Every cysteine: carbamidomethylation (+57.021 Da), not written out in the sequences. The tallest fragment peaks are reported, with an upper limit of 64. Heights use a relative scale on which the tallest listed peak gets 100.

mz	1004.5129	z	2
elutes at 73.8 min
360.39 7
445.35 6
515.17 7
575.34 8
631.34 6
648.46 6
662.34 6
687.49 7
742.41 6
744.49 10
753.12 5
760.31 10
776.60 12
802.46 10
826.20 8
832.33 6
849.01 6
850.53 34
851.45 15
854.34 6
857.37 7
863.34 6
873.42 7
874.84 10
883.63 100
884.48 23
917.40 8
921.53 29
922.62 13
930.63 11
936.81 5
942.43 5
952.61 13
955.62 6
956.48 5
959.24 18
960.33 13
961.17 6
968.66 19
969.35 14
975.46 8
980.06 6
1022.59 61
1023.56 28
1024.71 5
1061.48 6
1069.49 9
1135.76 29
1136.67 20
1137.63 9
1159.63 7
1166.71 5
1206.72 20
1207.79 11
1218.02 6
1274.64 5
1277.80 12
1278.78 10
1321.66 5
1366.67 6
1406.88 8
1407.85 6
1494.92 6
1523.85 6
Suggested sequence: IEPFDEAALTAYLEAAGVK
Estimated probability: 99%
Also possible: none
Mods: none; Calculated monoisotopic mass: 2007.0201 Da; Explained intensity: 55%; Bonds covered: 10 of 18; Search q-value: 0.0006; Taxon: Pseudomonas putida; Precursor neutral mass: 2007.011 Da; Stretches of unproven order: I1-E2, P3-D5, L13-E14, A15-K19
Fragment ions:
360.39 7 ?
445.35 6 y5
515.17 7 ?
575.34 8 ?
631.34 6 ?
648.46 6 ?
662.34 6 ?
687.49 7 y7
742.41 6 ?
744.49 10 ?
753.12 5 ?
760.31 10 ?
776.60 12 ?
802.46 10 b7
826.20 8 ?
832.33 6 ?
849.01 6 ?
850.53 34 y8
851.45 15 y8 isotope
854.34 6 ?
857.37 7 ?
863.34 6 ?
873.42 7 b8
874.84 10 ?
883.63 100 y17^2
884.48 23 ?
917.40 8 ?
921.53 29 y9
922.62 13 y9 isotope
930.63 11 ?
936.81 5 ?
942.43 5 ?
952.61 13 ?
955.62 6 ?
956.48 5 ?
959.24 18 ?
960.33 13 ?
961.17 6 ?
968.66 19 ?
969.35 14 ?
975.46 8 ?
980.06 6 ?
1022.59 61 y10
1023.56 28 y10 isotope
1024.71 5 ?
1061.48 6 ?
1069.49 9 b10-18
1135.76 29 y11
1136.67 20 y11 isotope
1137.63 9 ?
1159.63 7 ?
1166.71 5 ?
1206.72 20 y12
1207.79 11 y12 isotope
1218.02 6 ?
1274.64 5 ?
1277.80 12 y13
1278.78 10 y13 isotope
1321.66 5 b12
1366.67 6 ?
1406.88 8 y14
1407.85 6 y14 isotope
1494.92 6 ?
1523.85 6 ?

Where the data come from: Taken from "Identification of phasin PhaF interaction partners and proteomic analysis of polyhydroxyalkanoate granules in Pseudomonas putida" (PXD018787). The sample under study is from Pseudomonas putida KT2440. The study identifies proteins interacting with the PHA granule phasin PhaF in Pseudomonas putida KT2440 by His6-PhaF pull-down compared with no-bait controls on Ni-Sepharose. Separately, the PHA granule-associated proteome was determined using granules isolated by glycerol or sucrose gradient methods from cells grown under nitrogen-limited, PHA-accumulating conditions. Digestion was done with trypsin. Spectra were recorded on LTQ Orbitrap Velos using CID fragmentation. Fragment tolerance: 0.5 m/z.